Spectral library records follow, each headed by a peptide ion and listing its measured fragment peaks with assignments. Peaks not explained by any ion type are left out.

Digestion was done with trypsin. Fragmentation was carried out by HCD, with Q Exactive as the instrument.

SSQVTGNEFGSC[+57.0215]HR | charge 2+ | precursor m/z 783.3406
157.059 3 b2-H2O
175.070 3 b2
175.118 15 y1
200.137 5 int(QV-CO)
201.122 3 int(VT)
228.132 3 int(QV)
258.142 3 int(VTG)
285.118 14 b3-H2O
303.128 35 b3
312.174 6 y2
374.198 7 a4
384.182 3 b4-H2O
402.198 16 b4
472.203 8 y3
485.231 3 b5-H2O
503.242 12 b5
532.214 6 y9^2
559.230 8 y4
582.745 15 y10^2
616.260 27 y5
632.274 16 y11^2
687.299 10 y12-H2O^2
687.793 17 y12-NH3^2
696.302 9 y12^2
739.811 2 y13^2
763.325 32 y6
774.329 20 precursor-H2O^2
774.828 26 precursor-NH3^2
803.340 6 b8
892.369 13 y7
1006.403 11 y8
1046.391 4 y9-NH3
1063.430 53 y9
1146.443 3 y10-H2O
1147.431 7 y10-NH3
1164.477 100 y10
1263.541 26 y11
1391.560 5 b13
Reliability: secure

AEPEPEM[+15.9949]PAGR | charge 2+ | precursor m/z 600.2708
84.045 6 imm(E-H2O)
102.055 7 imm(E)
173.091 26 a2
175.118 19 y1
201.086 18 b2
355.185 6 y7-CH4SO^2
387.182 89 y7^2
400.229 12 y4
468.232 8 y9-CH4SO^2
491.226 7 y9-H2O^2
500.229 100 y9^2
547.264 7 y5
709.358 24 y7-CH4SO
773.356 86 y7
935.456 8 y9-CH4SO
999.448 27 y9
Reliability: secure

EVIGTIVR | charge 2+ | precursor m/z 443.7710
72.081 12 imm(V)
74.061 7 imm(T)
84.045 3 imm(E-H2O)
86.097 100 imm(L/I)
102.055 5 a1
143.118 2 int(IG-CO)
159.076 1 int(GT)
171.112 3 int(IG)
175.118 13 y1
185.164 1 int(VI-CO)
201.122 47 a2
211.107 8 b2-H2O
213.159 2 int(VI)
215.138 2 int(TI)
229.117 19 b2
257.159 2 y2-NH3
264.167 1 y5-H2O^2
274.187 5 y2
320.709 11 y6-H2O^2
324.189 3 b3-H2O
329.713 4 y6^2
387.269 9 y3
488.317 10 y4
527.329 8 y5-H2O
545.338 67 y5
640.409 3 y6-H2O
658.421 38 y6
Reliability: secure

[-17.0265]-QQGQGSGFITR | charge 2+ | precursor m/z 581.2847
84.045 29 a1
86.097 100 imm(L/I)
101.071 17 imm(Q)
120.081 55 imm(F)
175.118 34 y1
212.102 10 a2
240.097 32 b2
276.166 17 y2
297.118 10 b3
314.145 17 int(QGQ)
389.250 13 y3
593.339 18 y5
680.370 13 y6
737.390 42 y7
Reliability: secure